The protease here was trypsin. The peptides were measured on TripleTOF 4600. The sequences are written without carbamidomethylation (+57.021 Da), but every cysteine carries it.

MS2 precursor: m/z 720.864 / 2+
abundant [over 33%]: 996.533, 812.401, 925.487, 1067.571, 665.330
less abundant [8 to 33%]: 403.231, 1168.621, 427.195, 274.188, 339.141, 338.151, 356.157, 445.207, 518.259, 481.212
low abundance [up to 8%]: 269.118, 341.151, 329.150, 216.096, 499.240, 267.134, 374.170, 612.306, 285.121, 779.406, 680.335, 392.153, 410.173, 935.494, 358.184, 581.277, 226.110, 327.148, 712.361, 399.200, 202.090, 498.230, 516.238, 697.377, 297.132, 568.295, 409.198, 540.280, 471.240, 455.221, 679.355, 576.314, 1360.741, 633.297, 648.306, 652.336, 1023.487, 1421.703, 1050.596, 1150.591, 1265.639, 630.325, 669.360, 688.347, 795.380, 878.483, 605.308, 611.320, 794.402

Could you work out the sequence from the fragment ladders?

Precursor at m/z 720.864 and 2+, hence neutral mass 1439.713 Da.

Series: y; read from: C-terminus; start: water plus a proton (19.018):
y2 274.188: +255.170 = a mass that would fit R + V
y3 403.231: +129.043 = E
y4 518.259: +115.028 = D
y5 665.330: +147.071 = F
y6 812.401: +147.071 = F
y7 925.487: +113.086 = L/I
y8 996.533: +71.046 = A
y9 1067.571: +71.038 = A
y10 1168.621: +101.050 = T
Whole peptide (MH+) minus the last y ion: 272.10 = an unread stretch

b-ion series, N-terminus onward, starting at 1.007 (a proton):
b? 374.170: +373.163 = an unread stretch
b? 445.207: +71.037 = A
b? 516.238: +71.031 = A

So far the sequence reads [272.10 Da]TAALFFDE[255.170 Da], with masses in place of the unread parts. Read L as L or I.

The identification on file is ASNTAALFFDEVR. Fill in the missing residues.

272.10 = ASN (calculated 272.112)
255.170 = VR (calculated 255.170)
Calculated mass 1439.704 Da; observed 1439.713 Da.

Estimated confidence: 0.99
Peak labels: y2 274.19; y3 403.23; y4 518.26; y5 665.33; y6 812.40; y7 925.49; y8 996.53; y9 1067.57; y10 1168.62; b4 374.17; b5 445.21; b6 516.24; y5-NH3 648.31; y6-H2O 794.40; y6-NH3 795.38; y10-H2O 1150.59; y11-NH3 1265.64; b4-H2O 356.16; b5-H2O 427.20; b6-H2O 498.23; b7-H2O 611.32; b7-NH3 612.31; parent-NH3++ 712.36; int. FFD 410.17